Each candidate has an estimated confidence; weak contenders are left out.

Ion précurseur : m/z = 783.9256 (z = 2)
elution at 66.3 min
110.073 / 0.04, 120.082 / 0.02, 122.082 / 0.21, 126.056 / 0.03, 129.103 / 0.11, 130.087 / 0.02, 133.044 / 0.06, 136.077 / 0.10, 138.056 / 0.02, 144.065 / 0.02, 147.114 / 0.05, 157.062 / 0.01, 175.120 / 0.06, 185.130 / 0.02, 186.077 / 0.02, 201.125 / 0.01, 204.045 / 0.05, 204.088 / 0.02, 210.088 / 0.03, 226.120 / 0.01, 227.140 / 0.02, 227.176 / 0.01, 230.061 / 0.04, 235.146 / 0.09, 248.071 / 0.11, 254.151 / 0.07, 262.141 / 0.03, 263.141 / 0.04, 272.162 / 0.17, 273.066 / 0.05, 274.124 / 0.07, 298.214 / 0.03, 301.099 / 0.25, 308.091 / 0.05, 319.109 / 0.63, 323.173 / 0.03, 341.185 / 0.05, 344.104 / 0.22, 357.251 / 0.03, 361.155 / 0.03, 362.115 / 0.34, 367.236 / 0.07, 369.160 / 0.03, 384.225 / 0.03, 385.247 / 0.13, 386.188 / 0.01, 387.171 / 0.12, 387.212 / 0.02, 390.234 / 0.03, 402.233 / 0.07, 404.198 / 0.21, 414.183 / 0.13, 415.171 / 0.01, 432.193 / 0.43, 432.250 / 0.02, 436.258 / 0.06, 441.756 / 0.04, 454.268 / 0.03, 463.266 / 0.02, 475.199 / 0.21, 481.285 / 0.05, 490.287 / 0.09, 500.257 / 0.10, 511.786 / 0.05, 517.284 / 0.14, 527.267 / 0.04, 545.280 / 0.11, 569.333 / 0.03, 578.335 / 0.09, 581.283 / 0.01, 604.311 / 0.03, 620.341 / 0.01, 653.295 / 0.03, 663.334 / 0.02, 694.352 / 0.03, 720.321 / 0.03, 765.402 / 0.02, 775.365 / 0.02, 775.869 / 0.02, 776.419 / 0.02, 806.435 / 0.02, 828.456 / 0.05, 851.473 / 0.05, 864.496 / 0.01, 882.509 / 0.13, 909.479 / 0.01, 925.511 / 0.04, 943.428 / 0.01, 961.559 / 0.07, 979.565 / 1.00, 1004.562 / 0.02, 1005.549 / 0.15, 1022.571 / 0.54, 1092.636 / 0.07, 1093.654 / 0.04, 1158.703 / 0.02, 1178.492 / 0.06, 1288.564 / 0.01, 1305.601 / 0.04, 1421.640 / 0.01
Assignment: C[+57.0215]SALLPPPGTK[+43.0058]PTGK
Confidence: highly likely, 85%
Modified residues: carbamidomethylation on C1 and carbamylation on K11
Formula: C68H115N19O21S
Explained intensity: 45%
From protein: Putative salivary protein (8037993, Q4PN05)
Residues whose order the peaks leave open: C1-S2, P8-K11, P12-G14
Labelled peaks: 129.103 = y1-18, 130.087 = y1-17, 133.044 = a1, 147.114 = y1, 230.061 = b2-18, 248.071 = b2, 254.151 = internal SAL-18, 272.162 = internal SAL, 298.214 = internal ALL, 301.099 = b3-18, 319.109 = b3, 384.225 = y4-18, 385.247 = internal SALL, 402.233 = y4, 404.198 = a4, 414.183 = b4-18, 432.193 = b4, 463.266 = y9(2+), 511.786 = y10(2+), 517.284 = a5, 527.267 = b5-18, 545.280 = b5, 828.456 = y8, 925.511 = y9, 1004.562 = y10-18, 1005.549 = y10-17, 1022.571 = y10

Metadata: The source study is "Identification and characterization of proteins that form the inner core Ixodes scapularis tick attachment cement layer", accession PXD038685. Organisms in this study: Ixodes scapularis and Oryctolagus cuniculus. The sample: extract: urea protein extract, trypsin digest. The peptides come from proteins digested with trypsin. Source instrument: Q Exactive HF.